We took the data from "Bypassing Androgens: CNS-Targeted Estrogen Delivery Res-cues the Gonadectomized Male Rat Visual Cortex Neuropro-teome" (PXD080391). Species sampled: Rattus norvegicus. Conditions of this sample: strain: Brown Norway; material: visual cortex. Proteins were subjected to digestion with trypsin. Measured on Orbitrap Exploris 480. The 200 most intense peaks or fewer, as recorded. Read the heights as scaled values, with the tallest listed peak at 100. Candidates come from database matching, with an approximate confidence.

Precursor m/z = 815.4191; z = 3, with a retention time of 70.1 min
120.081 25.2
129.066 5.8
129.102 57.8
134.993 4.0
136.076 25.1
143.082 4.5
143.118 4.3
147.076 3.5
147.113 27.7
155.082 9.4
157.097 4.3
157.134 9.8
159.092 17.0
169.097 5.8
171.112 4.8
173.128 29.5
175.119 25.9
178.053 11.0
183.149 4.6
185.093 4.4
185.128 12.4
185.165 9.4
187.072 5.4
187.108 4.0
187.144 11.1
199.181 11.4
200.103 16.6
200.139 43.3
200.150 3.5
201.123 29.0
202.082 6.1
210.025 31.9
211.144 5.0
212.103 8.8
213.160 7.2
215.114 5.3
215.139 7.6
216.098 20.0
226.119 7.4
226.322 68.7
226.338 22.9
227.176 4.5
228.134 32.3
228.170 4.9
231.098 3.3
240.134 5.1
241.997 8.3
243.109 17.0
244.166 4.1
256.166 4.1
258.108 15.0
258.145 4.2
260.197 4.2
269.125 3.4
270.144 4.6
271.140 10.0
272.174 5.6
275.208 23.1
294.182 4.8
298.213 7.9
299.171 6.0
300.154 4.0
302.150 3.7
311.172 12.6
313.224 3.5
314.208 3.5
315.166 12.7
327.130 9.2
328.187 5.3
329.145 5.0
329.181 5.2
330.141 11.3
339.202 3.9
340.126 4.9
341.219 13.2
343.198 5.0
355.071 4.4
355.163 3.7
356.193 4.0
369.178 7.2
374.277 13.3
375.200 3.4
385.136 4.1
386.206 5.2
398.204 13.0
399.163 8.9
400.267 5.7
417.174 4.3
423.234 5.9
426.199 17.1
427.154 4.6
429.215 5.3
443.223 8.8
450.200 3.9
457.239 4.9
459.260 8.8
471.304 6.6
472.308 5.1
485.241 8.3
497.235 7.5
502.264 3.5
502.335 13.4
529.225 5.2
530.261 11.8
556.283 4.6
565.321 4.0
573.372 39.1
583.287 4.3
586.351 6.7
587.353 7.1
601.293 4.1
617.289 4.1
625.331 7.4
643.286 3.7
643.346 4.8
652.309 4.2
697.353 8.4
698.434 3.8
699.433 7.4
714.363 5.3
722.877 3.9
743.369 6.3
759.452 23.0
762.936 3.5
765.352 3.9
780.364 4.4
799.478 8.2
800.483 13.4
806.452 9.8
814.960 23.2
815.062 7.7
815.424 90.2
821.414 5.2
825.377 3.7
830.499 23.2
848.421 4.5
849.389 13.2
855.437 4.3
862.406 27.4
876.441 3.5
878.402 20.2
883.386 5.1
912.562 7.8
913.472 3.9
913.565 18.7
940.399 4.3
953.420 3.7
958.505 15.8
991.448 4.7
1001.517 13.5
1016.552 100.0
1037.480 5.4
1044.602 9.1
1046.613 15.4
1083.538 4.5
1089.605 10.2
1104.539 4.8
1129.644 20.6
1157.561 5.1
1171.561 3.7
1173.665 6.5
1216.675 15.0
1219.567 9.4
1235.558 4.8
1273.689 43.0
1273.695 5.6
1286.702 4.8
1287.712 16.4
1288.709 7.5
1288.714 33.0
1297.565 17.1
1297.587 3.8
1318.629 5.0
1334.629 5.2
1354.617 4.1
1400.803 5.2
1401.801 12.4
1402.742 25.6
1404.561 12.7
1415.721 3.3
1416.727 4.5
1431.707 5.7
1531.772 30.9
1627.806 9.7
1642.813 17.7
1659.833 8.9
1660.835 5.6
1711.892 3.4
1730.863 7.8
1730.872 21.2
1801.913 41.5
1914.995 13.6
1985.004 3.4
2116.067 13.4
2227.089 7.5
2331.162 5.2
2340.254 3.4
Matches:
  LSQNSLAAQEEGSLGEAWAQVKK 0.99
Modifications: none; Monoisotopic mass: 2443.2343 Da; Error: +0.5 ppm; Share of listed intensity explained: 51%; Bond coverage: 20 of 22; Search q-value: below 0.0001; Protein: Growth arrest-specific protein 7 (Gas7, O55148); Location: 203-225; Species: Rattus norvegicus; Precursor neutral mass: 2443.235 Da
Peaks accounted for:
- y1-H2O, 129.102
- int AA, 143.082
- int LG-CO, 143.118
- y1, 147.113
- int LA-CO, 157.134
- W immonium, 159.092
- int LG, 171.112
- a2, 173.128
- int LA, 185.128
- int EG, 187.072
- int AQ, 200.103
- int QV-CO, 200.139
- b2, 201.123
- int NS, 202.082
- int QN-CO, 215.114
- int SQ, 216.098
- int QV, 228.134
- int VK, 228.170
- int GSL-H2O, 240.134
- int QN, 243.109
- int LAA, 256.166
- int QE, 258.108
- int GSL, 258.145
- int AAQ, 271.140
- y2, 275.208
- int AQV, 299.171
- int LGE, 300.154
- b3-H2O, 311.172
- int NSL, 315.166
- int AQE, 329.145
- b3, 329.181
- int SQN, 330.141
- int SLAA, 343.198
- y3, 374.277
- int NSLA, 386.206
- int SQNS, 417.174
- b4-NH3, 426.199
- b4, 443.223
- a5, 502.264
- y4, 502.335
- b5, 530.261
- y10^2, 565.321
- y5, 573.372
- b6-H2O, 625.331
- b6, 643.346
- b7-NH3, 697.353
- y6, 759.452
- precursor^3, 815.424
- y15-H2O^2, 821.414
- b9, 913.472
- y19^2, 1001.517
- y9, 1016.552
- y10, 1129.644
- y22-NH3^2, 1157.561
- b11, 1171.561
- y11, 1216.675
- y12, 1273.689
- y13, 1402.742
- y14, 1531.772
- y15-NH3, 1642.813
- y15, 1659.833
- y15+i, 1660.835
- y16, 1730.872
- y17, 1801.913
- y18, 1914.995
- y19-NH3, 1985.004
- y20, 2116.067
- y21-NH3, 2227.089
- y22, 2331.162